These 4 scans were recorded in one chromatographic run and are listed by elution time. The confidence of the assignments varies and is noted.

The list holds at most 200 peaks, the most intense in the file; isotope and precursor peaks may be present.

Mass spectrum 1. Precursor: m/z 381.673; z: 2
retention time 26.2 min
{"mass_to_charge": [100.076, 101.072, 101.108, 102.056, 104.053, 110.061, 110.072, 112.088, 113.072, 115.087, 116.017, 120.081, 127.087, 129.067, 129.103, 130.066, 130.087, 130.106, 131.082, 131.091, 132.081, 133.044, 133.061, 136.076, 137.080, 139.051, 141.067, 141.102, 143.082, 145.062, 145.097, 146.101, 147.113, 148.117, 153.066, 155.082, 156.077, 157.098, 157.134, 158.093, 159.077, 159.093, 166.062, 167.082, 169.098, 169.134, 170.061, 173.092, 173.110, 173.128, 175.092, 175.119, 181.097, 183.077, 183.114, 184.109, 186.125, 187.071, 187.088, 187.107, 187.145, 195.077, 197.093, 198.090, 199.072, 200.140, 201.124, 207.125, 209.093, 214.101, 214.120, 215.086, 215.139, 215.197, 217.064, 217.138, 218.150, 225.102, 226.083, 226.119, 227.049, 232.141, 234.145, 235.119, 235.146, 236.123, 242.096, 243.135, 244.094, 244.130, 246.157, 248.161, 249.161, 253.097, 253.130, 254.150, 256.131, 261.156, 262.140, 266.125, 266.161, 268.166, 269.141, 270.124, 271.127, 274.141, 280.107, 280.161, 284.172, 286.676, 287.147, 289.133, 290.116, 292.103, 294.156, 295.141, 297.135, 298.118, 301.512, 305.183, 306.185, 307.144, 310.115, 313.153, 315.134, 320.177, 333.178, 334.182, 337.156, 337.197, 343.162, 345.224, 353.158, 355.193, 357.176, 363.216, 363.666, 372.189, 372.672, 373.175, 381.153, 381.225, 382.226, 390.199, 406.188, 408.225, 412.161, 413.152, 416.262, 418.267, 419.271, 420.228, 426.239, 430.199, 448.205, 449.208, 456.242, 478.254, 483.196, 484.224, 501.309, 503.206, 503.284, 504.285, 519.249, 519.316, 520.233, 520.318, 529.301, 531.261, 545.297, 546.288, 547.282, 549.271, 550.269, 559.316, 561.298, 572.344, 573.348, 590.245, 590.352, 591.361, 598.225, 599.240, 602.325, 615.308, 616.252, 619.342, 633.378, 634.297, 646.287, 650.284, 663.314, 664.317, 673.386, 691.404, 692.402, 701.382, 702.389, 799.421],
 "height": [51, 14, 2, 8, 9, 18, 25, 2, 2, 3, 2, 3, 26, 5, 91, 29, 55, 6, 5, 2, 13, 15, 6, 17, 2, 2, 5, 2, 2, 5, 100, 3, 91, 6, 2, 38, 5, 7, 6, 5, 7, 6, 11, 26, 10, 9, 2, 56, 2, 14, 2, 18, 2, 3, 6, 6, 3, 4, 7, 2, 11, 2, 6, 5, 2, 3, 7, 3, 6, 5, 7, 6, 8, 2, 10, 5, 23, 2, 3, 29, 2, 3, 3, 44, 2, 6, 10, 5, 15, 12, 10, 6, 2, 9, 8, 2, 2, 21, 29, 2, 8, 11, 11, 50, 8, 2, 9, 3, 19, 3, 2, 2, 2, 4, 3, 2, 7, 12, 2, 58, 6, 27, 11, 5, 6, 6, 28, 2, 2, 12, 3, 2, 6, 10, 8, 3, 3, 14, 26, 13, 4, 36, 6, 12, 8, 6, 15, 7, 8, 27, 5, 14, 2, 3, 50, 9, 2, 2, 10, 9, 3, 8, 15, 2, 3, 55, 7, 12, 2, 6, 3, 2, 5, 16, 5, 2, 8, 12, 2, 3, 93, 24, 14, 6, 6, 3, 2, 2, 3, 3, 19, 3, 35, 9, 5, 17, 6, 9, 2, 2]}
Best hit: no reliable match

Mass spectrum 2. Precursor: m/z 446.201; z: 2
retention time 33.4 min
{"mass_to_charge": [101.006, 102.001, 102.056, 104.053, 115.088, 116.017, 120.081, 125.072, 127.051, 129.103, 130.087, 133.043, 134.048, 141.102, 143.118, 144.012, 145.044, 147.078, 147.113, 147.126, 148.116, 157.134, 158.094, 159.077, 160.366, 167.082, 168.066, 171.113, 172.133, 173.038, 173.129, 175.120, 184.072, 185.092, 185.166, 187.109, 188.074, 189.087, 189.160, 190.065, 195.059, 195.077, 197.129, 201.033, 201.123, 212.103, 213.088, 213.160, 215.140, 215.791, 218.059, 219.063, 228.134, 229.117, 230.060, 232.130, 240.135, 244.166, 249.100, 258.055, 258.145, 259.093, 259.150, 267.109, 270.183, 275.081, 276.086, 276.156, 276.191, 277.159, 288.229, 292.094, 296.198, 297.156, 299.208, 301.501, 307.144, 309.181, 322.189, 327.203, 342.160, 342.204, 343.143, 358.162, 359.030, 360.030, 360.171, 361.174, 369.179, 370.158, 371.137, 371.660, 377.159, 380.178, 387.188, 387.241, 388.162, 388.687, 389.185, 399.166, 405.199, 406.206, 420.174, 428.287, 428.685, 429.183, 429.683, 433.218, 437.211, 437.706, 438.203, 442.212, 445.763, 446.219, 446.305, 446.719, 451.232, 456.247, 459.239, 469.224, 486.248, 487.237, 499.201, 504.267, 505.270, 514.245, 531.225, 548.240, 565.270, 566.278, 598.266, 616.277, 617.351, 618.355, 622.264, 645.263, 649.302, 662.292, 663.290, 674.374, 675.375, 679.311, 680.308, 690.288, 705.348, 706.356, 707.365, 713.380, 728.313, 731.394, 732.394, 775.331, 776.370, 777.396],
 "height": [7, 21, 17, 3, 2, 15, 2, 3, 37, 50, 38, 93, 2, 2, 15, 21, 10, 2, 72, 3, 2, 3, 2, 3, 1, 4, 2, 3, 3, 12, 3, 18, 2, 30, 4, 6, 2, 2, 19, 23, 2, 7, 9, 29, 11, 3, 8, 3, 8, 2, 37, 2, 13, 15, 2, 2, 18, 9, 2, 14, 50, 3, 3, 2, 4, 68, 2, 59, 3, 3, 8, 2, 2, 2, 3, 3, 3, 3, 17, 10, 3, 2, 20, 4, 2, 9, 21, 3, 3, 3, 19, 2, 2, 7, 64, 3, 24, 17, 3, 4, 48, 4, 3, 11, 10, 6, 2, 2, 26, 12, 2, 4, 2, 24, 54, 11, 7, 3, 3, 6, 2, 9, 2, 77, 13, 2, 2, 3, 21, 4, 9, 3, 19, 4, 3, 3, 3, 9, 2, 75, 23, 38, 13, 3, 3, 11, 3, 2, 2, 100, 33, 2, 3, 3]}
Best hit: DPNNEFR
Chance of being right: 90%
Other contenders: -
Ion assignments: 679.311 is y5, 185.092 is a2, 565.270 is y4, 175.120 is y1, 388.687 is y6++, 322.189 is y2, 102.056 is immonium E, 680.308 is y5 isotope, 662.292 is y5-NH3, 213.088 is b2, 195.077 is b2-H2O, 380.178 is y6-NH3++, 451.232 is y3, 566.278 is y4 isotope, 776.370 is y6, 389.185 is y6++ isotope, 433.218 is y3-H2O, 158.094 is y1-NH3, 120.081 is immonium F, 663.290 is y5-NH3 isotope
Likely co-fragmented peptide: C[Carbamidomethyl]GGLVEEK, charge 2, m/z 446.22; its peaks: 147.113 is y1, 218.059 is b2, 275.081 is b3, 276.156 is y2, 405.199 is y3, 487.237 is b5, 504.267 is y4, 616.277 is b6, 617.351 is y5, 674.374 is y6, 731.394 is y7

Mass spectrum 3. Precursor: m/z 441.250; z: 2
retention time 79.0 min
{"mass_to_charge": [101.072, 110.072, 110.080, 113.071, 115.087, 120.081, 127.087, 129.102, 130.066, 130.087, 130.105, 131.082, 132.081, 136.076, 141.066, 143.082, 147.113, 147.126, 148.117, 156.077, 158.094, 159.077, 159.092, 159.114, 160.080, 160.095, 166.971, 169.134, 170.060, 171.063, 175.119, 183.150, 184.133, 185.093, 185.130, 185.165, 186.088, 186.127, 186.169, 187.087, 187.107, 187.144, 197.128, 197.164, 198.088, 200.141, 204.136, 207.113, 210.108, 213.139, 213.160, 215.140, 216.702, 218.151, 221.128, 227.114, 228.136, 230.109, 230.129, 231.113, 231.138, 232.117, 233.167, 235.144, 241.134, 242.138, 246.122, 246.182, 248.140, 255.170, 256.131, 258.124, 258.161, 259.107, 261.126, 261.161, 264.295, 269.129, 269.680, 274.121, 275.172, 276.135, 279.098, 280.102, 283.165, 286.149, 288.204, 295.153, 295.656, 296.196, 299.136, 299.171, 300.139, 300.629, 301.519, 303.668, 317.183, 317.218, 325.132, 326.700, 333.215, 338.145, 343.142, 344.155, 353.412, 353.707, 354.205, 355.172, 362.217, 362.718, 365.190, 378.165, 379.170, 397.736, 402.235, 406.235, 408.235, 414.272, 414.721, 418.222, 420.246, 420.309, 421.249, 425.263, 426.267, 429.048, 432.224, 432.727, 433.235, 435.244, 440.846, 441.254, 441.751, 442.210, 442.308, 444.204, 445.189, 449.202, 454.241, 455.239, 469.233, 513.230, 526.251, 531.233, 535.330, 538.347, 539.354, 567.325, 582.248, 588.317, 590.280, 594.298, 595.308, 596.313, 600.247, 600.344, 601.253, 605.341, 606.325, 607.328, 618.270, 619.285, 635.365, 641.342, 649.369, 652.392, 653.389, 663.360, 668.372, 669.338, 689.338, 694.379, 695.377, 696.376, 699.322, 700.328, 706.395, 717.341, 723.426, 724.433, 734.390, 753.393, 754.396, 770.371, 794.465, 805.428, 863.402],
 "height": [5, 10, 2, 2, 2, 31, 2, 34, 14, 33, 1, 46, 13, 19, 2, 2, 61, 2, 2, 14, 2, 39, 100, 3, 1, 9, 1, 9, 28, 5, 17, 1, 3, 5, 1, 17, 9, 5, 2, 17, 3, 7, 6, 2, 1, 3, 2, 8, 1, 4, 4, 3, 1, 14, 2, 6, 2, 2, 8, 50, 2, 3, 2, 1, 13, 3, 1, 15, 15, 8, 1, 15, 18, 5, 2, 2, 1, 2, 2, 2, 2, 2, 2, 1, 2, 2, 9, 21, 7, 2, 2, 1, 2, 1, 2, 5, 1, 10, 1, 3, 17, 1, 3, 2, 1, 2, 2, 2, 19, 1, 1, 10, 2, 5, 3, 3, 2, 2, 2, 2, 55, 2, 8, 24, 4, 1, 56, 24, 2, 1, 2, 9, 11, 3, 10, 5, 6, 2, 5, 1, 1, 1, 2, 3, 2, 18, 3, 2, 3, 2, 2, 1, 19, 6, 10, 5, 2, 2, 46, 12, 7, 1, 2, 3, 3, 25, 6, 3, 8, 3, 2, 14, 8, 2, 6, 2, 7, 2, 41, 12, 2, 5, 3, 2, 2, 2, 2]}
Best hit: unknown

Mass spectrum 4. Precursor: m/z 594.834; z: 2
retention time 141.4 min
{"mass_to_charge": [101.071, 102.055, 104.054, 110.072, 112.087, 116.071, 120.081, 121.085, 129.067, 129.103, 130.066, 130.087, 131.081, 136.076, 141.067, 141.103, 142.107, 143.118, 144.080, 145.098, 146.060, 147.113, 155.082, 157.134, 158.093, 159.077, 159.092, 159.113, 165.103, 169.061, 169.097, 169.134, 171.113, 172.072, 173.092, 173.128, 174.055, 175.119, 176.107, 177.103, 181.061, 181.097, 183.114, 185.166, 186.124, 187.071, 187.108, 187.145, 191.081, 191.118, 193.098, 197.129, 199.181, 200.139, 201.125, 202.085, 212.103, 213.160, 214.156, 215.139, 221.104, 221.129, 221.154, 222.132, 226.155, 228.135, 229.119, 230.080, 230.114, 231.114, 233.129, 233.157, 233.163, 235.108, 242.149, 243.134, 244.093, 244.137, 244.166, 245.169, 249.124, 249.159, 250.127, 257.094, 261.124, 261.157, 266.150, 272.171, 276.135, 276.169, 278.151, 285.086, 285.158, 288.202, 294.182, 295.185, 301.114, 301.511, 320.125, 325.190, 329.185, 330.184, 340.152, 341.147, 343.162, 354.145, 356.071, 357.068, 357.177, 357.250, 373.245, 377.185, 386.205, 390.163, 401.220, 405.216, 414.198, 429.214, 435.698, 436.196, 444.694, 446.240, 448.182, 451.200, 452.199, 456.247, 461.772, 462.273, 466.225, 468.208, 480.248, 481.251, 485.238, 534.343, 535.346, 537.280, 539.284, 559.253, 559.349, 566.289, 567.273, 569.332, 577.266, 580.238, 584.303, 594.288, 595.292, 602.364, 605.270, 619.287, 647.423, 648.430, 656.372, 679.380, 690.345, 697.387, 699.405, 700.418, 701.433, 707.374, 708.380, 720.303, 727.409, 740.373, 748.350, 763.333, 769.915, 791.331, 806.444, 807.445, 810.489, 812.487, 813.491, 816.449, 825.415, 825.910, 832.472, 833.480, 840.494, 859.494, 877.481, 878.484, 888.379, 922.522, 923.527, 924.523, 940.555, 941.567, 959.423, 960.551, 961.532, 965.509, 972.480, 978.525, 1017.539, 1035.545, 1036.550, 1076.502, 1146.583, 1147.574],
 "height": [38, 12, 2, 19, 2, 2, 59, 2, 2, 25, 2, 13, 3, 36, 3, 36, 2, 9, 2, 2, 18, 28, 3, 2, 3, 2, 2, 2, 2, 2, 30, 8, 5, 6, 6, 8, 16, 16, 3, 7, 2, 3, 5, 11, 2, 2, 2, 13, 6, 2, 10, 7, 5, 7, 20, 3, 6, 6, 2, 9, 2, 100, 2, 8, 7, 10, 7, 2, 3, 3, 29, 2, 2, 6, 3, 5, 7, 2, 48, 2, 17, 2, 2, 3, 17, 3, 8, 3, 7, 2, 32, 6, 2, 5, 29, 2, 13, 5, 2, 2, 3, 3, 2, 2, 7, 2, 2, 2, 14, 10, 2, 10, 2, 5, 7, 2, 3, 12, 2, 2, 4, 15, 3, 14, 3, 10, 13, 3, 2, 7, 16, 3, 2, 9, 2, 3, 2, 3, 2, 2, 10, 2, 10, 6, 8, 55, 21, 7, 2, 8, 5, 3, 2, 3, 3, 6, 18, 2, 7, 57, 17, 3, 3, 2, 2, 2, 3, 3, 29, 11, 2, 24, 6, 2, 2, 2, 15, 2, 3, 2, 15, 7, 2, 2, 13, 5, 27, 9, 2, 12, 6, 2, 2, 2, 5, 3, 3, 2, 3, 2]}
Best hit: TFQLDQVLPK
Chance of being right: 85%
Other contenders: -
Ion assignments: 221.129 is a2, 120.081 is immonium F, 244.166 is y2, 101.071 is immonium Q, 147.113 is y1, 940.555 is y8, 129.103 is y1-H2O, 812.487 is y7, 699.405 is y6, 249.124 is b2, 357.177 is QLD internal, 130.087 is y1-NH3, 923.527 is y8-NH3, 461.772 is y8-H2O++, 456.247 is LDQV internal, 377.185 is b3, 357.250 is y3, 941.567 is y8 isotope, 222.132 is a2 isotope, 226.155 is y2-H2O, 343.162 is DQV internal, 813.491 is y7 isotope, 924.523 is y8-NH3 isotope, 462.273 is y8-H2O++ isotope, 231.114 is b2-H2O, 485.238 is QLDQ internal, 121.085 is immonium F isotope, 245.169 is y2 isotope, 250.127 is b2 isotope

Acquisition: Recorded for this sample: organism: Gallus gallus; fraction: high-pH fraction 7. The sample was digested using trypsin. Peptides were fragmented with HCD and the spectra were recorded on Q Exactive.